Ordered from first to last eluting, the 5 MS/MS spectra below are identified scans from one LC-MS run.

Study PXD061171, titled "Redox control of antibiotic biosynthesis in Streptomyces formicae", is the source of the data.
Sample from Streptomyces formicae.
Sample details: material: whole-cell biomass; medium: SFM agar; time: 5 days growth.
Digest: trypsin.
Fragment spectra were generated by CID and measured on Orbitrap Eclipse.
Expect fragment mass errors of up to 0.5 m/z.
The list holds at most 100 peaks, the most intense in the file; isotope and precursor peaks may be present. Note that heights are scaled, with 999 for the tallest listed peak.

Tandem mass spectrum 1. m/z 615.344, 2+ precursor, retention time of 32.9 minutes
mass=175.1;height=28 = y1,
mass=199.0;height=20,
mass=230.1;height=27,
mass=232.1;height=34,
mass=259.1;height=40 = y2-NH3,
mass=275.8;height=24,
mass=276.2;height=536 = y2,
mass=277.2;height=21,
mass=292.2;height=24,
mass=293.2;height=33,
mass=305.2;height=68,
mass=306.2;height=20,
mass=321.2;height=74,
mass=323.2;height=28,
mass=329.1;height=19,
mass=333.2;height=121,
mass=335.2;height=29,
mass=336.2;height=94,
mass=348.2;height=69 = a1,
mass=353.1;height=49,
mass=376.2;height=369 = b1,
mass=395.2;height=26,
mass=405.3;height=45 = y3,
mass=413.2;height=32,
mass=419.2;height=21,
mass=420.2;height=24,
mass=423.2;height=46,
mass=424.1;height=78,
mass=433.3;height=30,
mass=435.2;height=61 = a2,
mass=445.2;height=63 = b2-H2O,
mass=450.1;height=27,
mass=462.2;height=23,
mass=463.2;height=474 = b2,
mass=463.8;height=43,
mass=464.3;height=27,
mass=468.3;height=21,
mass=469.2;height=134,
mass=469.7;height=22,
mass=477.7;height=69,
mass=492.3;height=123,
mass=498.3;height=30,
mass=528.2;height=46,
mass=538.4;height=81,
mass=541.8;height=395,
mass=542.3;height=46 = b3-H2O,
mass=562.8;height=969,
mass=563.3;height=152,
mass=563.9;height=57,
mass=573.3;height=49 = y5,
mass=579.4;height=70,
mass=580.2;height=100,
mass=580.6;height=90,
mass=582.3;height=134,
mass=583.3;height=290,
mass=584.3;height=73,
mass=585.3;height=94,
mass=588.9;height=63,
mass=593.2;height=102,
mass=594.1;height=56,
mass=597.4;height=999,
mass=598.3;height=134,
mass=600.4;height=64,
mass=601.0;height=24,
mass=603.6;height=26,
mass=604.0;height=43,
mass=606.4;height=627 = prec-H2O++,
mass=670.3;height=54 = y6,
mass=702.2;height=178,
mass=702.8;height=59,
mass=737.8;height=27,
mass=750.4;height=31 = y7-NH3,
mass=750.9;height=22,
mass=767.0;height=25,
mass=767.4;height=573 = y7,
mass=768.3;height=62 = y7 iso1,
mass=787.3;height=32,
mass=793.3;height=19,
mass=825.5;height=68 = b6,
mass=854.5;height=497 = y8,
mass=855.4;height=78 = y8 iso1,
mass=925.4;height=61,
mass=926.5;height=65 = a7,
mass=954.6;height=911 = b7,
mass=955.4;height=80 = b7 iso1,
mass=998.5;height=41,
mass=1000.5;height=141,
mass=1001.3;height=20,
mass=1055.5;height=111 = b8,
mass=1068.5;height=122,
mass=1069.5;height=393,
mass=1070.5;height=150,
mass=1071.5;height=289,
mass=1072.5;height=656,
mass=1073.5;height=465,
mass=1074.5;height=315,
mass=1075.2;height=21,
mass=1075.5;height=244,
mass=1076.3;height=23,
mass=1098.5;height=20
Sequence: (tmtpro)-ASPPPAETR (confidence 0.99)
Mods: a TMTpro tag on the N-terminus
Intensity explained: 36%
Neutral mass: 1228.673 Da

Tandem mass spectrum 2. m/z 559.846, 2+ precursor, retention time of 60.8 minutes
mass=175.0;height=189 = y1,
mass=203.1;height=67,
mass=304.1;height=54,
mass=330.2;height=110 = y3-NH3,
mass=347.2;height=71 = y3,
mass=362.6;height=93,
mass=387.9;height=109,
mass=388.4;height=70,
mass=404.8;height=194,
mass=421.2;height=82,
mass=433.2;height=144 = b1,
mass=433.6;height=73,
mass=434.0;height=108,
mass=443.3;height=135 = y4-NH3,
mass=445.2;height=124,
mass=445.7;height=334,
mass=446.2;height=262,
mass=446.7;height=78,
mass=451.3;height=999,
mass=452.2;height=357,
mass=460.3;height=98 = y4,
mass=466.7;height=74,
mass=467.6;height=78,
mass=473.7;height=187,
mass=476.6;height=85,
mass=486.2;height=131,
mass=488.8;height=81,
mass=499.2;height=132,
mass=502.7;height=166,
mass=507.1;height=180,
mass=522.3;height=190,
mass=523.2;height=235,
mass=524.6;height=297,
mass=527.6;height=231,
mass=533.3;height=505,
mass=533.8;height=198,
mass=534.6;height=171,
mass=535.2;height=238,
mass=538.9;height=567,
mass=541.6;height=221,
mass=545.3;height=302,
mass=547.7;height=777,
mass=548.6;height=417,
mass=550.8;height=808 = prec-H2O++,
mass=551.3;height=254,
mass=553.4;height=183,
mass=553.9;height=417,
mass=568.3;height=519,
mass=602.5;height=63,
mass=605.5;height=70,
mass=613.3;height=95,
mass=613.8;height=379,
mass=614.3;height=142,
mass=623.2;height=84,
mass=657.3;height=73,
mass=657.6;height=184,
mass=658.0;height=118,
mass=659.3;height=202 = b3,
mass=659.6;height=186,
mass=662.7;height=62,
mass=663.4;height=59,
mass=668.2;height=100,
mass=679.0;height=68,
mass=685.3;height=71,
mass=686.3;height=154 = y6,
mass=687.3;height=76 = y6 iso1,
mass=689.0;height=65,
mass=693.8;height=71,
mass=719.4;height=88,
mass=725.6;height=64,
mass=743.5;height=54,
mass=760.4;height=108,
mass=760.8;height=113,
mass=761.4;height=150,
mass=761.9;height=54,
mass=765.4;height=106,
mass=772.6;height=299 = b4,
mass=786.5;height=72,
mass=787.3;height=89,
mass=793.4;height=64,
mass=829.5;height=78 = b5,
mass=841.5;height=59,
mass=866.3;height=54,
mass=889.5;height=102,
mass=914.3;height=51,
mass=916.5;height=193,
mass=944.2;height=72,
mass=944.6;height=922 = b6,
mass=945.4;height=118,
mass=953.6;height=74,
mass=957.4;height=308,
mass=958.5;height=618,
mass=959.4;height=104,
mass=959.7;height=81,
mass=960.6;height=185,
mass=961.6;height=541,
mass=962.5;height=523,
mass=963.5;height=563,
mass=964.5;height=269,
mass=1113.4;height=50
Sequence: (tmtpro)-QLIIGDR (confidence 0.90)
Mods: a TMTpro tag on the N-terminus
Intensity explained: 16%
Source protein: ATP synthase subunit alpha (atpA, A0ABY3WLA3)
Taxon: Streptomyces formicae
Neutral mass: 1117.677 Da

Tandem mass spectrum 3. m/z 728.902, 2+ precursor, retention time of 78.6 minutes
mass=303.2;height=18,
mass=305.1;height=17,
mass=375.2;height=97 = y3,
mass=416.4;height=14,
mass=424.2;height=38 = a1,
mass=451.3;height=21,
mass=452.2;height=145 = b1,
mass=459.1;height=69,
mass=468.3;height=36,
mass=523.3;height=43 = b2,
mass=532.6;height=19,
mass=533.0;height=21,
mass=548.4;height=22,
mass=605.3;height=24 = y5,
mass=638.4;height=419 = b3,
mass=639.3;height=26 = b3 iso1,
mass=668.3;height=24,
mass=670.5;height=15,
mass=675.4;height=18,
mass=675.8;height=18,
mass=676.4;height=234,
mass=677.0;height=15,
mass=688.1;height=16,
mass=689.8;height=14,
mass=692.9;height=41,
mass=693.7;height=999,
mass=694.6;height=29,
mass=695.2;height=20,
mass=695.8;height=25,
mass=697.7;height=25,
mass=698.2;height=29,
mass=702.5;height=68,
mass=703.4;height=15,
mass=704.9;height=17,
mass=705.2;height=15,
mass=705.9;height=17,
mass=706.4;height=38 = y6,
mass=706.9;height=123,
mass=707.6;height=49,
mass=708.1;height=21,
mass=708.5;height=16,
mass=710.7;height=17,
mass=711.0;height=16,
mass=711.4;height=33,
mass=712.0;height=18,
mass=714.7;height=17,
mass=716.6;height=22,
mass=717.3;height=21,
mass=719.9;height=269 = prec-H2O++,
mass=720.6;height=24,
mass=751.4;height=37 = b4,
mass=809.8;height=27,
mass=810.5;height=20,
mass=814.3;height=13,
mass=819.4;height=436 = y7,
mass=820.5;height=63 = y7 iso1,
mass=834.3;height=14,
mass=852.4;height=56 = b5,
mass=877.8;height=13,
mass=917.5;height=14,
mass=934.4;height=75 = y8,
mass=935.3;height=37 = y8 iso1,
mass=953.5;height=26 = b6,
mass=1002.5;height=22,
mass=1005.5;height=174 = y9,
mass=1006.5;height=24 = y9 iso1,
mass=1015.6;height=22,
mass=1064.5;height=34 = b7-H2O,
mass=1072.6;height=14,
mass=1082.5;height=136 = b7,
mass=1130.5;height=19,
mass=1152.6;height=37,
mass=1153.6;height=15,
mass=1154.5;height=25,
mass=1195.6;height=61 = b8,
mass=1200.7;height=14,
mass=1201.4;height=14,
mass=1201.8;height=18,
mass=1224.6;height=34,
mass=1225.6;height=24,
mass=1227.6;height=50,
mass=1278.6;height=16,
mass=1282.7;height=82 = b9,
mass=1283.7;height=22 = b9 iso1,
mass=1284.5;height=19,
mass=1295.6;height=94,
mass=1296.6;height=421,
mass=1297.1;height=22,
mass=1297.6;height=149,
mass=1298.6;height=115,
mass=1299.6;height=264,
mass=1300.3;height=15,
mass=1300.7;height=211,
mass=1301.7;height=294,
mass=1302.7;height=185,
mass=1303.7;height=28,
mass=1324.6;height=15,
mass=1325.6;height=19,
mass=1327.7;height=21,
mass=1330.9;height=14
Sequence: (tmtpro)-FADLTTELSR (confidence 0.99)
Mods: a TMTpro tag on the N-terminus
Intensity explained: 34%
Source protein: Protein-export membrane protein SecD (KY5_0190c, A0A291Q132)
Taxon: Streptomyces formicae
Neutral mass: 1455.789 Da

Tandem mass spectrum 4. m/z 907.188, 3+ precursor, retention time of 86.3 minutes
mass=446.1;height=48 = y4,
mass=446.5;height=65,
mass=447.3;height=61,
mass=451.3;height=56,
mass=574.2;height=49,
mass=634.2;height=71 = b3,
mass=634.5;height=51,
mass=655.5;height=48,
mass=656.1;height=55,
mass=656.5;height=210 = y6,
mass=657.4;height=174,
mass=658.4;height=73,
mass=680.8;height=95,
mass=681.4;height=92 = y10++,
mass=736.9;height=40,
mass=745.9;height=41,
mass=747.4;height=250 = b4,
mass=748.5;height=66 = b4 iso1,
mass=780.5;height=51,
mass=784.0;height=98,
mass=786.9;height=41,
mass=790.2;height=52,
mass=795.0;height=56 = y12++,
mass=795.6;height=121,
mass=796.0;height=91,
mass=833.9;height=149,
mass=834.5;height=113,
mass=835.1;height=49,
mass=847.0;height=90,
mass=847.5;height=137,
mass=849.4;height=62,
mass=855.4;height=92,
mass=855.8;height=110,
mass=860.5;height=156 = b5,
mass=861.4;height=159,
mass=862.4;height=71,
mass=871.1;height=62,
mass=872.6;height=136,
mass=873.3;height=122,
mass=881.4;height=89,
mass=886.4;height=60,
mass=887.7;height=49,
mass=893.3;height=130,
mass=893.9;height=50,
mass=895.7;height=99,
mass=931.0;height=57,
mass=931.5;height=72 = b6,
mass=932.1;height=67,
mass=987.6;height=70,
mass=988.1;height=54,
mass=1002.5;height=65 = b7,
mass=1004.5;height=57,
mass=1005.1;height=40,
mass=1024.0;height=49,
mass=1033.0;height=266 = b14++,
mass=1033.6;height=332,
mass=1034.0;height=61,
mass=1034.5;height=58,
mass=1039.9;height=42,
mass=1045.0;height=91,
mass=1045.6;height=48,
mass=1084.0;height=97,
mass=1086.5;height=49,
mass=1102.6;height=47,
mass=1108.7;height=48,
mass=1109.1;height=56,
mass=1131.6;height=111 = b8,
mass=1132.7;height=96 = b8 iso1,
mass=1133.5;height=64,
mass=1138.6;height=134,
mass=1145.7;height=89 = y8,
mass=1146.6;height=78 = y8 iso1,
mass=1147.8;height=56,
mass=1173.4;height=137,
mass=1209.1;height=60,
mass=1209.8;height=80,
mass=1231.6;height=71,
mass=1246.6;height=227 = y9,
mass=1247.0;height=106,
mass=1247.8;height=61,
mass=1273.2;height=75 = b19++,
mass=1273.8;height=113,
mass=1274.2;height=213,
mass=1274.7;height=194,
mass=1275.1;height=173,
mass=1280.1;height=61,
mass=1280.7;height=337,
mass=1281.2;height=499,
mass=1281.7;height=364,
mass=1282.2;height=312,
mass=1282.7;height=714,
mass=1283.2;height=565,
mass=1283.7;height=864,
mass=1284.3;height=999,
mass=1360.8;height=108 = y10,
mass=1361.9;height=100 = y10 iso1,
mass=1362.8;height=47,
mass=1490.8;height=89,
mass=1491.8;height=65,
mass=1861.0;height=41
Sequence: (tmtpro)-AEELIAAEVENTGK(tmtpro)PIGLTR (confidence 0.90)
Mods: a TMTpro tag on the N-terminus and a TMTpro tag on K14
Intensity explained: 17%
Source protein: 4-aminobutyraldehyde dehydrogenase (KY5_5811, A0A291QGJ3)
Taxon: Streptomyces formicae
Neutral mass: 2718.542 Da

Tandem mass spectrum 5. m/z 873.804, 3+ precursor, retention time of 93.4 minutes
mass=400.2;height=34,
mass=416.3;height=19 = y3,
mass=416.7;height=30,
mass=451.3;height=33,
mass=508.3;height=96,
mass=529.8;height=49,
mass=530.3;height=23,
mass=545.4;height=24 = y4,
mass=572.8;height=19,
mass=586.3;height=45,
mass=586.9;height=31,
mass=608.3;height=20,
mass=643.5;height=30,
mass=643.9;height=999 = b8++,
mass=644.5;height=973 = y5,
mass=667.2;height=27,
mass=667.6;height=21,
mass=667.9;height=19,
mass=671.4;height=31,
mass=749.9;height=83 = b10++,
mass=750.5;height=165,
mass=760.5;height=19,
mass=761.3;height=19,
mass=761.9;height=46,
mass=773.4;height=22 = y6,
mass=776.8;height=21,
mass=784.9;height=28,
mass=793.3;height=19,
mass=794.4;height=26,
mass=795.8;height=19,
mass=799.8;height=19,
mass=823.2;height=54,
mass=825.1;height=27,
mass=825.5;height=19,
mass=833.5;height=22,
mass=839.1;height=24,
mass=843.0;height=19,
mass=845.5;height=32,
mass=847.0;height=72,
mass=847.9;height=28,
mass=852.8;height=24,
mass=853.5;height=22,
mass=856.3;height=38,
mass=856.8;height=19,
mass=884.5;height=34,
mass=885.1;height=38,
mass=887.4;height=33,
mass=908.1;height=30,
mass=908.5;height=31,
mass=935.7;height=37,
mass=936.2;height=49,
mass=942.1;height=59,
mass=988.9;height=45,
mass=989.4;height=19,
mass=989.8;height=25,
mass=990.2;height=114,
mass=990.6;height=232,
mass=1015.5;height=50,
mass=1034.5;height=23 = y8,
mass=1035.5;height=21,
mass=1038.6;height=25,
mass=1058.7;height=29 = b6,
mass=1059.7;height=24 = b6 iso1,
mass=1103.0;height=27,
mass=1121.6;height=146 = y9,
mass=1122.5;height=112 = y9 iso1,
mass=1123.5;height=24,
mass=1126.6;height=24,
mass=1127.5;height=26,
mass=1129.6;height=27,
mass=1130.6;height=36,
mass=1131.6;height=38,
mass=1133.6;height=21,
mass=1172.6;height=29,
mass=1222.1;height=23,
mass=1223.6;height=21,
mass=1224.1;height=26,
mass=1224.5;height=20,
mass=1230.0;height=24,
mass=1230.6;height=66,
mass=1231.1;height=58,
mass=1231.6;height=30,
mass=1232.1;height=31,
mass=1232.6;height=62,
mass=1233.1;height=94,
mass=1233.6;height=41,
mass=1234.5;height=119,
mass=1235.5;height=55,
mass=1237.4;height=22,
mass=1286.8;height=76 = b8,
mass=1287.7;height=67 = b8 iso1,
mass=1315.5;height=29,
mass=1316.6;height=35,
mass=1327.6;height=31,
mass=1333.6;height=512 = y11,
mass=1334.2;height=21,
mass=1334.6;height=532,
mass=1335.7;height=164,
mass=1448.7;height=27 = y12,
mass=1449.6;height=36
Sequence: (tmtpro)-ERIELLLDPDSFNEVEQLR (confidence 0.99)
Mods: a TMTpro tag on the N-terminus
Intensity explained: 44%
Source protein: Acetyl-coenzyme A carboxyl transferase alpha chain (KY5_5712, A0A291QG11)
Taxon: Streptomyces formicae
Neutral mass: 2618.390 Da